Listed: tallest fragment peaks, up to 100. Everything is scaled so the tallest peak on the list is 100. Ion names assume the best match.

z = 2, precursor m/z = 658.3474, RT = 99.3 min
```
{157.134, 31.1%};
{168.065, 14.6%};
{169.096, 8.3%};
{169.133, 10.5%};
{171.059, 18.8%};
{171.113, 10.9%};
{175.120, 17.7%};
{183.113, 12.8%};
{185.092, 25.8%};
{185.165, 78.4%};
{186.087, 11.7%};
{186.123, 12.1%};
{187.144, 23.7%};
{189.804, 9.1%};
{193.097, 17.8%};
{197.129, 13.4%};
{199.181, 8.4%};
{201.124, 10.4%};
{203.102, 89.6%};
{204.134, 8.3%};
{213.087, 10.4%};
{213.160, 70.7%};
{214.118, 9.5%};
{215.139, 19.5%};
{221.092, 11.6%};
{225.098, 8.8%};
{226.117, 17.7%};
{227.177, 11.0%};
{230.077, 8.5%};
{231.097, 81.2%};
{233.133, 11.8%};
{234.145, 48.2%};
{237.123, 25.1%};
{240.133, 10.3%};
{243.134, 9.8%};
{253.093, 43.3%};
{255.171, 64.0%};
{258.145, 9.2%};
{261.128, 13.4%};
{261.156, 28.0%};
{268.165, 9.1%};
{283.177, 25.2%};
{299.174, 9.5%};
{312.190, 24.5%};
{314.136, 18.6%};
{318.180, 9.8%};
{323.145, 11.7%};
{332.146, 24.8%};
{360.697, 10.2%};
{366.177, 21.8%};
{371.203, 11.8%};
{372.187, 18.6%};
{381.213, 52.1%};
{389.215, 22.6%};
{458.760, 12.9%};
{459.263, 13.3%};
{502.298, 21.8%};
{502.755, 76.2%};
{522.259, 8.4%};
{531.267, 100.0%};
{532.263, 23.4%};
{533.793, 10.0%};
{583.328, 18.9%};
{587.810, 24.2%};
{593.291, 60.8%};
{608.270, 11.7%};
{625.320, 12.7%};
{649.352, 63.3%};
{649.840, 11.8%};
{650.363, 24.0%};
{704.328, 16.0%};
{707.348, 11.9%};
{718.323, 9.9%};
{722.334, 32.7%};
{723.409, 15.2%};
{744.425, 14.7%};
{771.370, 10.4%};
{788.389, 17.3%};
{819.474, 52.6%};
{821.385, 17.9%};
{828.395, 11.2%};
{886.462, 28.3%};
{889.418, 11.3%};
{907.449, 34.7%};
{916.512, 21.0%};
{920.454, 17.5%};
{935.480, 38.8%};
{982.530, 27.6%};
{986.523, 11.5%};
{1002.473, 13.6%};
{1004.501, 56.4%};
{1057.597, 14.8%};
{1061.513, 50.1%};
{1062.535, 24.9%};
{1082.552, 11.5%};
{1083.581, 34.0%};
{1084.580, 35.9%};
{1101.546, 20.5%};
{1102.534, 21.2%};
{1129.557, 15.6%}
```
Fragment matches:
234.15 y2 +SK
381.21 y3 +F
593.29 y5 +PD
722.33 y6 +E
907.45 y8 +GK
1004.50 y9 +P
502.76 y9 2+
1061.51 y10 +G
531.27 y10 2+
587.81 y11 2+ +L
255.17 b2 +[+27.9949]-IL
312.19 b3 +G
723.41 b7
935.48 b9 +PD
1082.55 b10 +F
704.33 y6-H2O
522.26 y10-H2O 2+
227.18 a2
649.35 prec-H2O 2+
649.84 prec-NH3 2+
268.17 int LGP
283.18 int PGK
Putative IDs:
  [+27.9949]-ILGPGKEPDFSK | fairly high
PTMs: formylation on the N-terminus; Error: -1.3 ppm; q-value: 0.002; From protein: Pyruvate carboxylase c-terminal domain (pycA, O67484); Location: 413-424; Order not fixed by the main ion series: G5-K6, P8-D9, S11-K12

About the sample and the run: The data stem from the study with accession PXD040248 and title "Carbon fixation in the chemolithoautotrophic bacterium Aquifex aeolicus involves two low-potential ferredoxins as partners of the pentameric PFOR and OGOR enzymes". Sample organism: Aquifex aeolicus. Recorded for this sample: strain: VF5; material: cells; medium: SME mineral medium with thiosulfate under H2/CO2; time: late exponential phase; extract: total protein extract (5% SDS), S-Trap digestion. Peptides were generated by digestion with trypsin. MS instrument: Q Exactive | fragmentation: HCD.